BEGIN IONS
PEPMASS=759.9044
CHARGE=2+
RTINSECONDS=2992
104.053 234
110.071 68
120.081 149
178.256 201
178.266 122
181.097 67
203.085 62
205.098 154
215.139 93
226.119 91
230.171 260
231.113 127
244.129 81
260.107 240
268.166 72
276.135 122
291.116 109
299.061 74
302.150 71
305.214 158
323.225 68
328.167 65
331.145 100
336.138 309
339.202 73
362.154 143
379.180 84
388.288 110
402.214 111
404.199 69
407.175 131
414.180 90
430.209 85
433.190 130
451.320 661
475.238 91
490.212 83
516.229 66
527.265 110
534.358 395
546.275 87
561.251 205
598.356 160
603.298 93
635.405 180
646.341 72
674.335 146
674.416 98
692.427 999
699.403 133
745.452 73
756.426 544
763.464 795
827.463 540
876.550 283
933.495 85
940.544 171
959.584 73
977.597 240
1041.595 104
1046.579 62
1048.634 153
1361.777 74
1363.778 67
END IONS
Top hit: FGMAATLAGTM[Oxidation]K[TMTpro]
Confidence in the match: 99%
Other candidates: none found
Modified residues: oxidation on M11 and a TMTpro tag on K12 | Theoretical neutral mass: 1517.7907 Da | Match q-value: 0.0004 | From protein: Very long-chain specific acyl-CoA dehydrogenase, mitochondrial (Acadvl, P50544) | Observed mass: 1517.794 Da
Annotation:
692.427 y4-CH4SO
763.464 y5-CH4SO
451.320 y1
756.426 y4
827.463 y5
534.358 y2-CH4SO
336.138 b3
876.550 y6-CH4SO
260.107 internal GMA
977.597 y7-CH4SO
104.053 immonium M
561.251 b6-H2O
635.405 y3-CH4SO
940.544 y6
598.356 y2
305.214 tag ion
205.098 b2
1048.634 y8-CH4SO
120.081 immonium F
674.335 b7-H2O
699.403 y3
407.175 b4
1041.595 y7
331.145 internal GMAA
226.119 internal AAT-H2O
379.180 a4
244.129 internal AAT

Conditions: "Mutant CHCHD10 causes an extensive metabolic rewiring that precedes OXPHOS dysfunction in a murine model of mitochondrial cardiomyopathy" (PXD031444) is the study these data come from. Origin (species): Mus musculus. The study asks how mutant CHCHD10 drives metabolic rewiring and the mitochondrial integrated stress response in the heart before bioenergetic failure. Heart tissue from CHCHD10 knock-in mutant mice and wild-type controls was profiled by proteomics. Recorded for this sample: material: heart. Peptides were produced with trypsin as the protease. How were the spectra acquired? On Orbitrap Fusion Lumos, using HCD.